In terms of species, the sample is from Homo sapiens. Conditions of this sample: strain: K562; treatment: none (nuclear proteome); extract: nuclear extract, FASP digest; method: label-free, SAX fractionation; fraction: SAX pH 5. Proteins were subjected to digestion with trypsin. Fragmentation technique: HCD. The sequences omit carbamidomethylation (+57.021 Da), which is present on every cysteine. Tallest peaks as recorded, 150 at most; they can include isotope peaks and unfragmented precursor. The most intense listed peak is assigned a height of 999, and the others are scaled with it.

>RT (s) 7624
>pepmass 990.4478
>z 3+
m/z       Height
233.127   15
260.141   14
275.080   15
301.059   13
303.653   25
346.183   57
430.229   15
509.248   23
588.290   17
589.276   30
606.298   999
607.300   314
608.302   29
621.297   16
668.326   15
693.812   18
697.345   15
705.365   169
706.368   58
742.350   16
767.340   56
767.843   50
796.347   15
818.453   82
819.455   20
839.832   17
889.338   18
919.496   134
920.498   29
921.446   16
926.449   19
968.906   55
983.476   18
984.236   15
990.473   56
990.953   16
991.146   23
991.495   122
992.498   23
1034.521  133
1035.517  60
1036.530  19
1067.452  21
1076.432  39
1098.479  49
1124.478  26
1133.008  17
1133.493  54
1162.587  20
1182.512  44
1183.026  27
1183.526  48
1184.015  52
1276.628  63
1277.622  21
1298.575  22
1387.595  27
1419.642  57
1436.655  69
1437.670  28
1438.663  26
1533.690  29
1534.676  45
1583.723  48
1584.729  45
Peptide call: MKPTHTMVNCWFCNQDTLVPYGNR
Est. probability: 0.99
Calculated monoisotopic mass: 2968.3241 Da; Error: -0.8 ppm; Explained intensity: 77%; Protein's organism: Homo sapiens; Order taken from the database: P3-V8, N9-W11, G22-R24
Peaks accounted for: b2 (260.141) | int. NC (275.080) | y5^2 (303.653) | y3 (346.183) | y4 (509.248) | y5-NH3 (589.276) | y5 (606.298) | y5 13C (607.300) | y5 13C2 (608.302) | b11^2 (693.812) | y6 (705.365) | y6 13C (706.368) | b12^2 (767.340) | b12^2 13C (767.843) | y7 (818.453) | y7 13C (819.455) | y8 (919.496) | y8 13C (920.498) | b8 (926.449) | y9 (1034.521) | y9 13C (1035.517) | b17-H2O^2 (1067.452) | b17^2 (1076.432) | b18-NH3^2 (1124.478) | y10 (1162.587) | b19^2 (1182.512) | y11 (1276.628) | y11 13C (1277.622) | y21-NH3^2 (1298.575) | y23^2 (1419.642) | y12 (1436.655) | y12 13C (1437.670) | y12 13C2 (1438.663) | b12 (1533.690) | y13 (1583.723) | y13 13C (1584.729)